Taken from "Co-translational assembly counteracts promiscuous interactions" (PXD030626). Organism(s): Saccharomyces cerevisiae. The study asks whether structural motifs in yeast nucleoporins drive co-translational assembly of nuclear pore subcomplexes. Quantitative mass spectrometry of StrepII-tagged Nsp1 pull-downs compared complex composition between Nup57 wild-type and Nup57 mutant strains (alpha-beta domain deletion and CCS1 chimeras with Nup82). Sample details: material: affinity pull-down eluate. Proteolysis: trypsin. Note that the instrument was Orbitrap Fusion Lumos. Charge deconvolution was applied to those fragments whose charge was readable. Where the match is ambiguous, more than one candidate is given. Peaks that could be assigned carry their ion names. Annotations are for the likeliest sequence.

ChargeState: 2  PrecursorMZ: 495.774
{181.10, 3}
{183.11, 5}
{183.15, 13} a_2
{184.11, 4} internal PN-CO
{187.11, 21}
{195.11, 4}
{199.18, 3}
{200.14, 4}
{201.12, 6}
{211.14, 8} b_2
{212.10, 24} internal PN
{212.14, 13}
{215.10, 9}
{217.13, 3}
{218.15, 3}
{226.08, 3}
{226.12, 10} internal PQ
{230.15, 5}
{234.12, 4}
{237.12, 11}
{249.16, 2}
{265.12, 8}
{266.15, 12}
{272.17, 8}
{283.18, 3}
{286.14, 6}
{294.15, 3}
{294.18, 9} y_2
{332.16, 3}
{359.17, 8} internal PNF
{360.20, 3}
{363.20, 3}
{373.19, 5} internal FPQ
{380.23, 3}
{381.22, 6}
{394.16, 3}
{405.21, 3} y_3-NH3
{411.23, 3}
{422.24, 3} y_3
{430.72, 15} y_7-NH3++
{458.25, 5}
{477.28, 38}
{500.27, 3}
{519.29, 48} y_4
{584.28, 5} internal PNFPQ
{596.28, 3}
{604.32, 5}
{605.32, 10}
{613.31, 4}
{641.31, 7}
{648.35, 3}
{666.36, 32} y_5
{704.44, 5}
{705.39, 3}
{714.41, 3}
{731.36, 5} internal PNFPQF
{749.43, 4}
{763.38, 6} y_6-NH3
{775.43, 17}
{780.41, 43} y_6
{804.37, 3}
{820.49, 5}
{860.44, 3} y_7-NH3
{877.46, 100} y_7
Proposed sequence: LPNFPQFK, 0.99
Modifications: none | Formula: C49H71N11O11 | Calculated monoisotopic mass: 989.5335 Da | Share of listed intensity explained: 55% | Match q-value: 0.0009 | Organism: Saccharomyces cerevisiae